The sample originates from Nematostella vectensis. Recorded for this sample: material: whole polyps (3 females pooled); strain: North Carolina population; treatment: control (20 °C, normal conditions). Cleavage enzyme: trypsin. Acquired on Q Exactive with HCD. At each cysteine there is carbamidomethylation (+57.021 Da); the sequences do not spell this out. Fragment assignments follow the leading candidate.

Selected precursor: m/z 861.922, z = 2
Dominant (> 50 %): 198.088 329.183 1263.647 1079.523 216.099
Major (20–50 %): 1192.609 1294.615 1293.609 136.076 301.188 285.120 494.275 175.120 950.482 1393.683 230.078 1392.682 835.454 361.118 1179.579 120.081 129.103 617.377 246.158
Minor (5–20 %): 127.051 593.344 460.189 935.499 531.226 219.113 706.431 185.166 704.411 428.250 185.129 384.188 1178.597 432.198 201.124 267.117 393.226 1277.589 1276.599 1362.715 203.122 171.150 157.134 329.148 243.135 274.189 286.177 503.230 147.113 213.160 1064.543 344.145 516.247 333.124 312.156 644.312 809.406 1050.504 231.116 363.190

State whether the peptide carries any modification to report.
Nope.

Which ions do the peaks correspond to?
y1 +R 175.120
y2 +V 274.189
y5 +PFV 617.377
y6 +S 704.411
y7 +M 835.454
y8 +D 950.482
y9 +E 1079.523
y10 +I 1192.609
y11 +A 1263.647
y12 +V 1362.715
b3 +GGD 230.078
b4 +M 361.118
b5 +V 460.189
b6 +A 531.226
b7 +I 644.312
a4 333.124
a6 503.230
imm(F) 120.081

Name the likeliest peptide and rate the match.
1. GGDMVAIEDMSPFVVR 0.99

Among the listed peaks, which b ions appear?
b3, b4, b5, b6 and b7.

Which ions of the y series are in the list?
y1, y2, y5, y6, y7, y8, y9, y10, y11 and y12.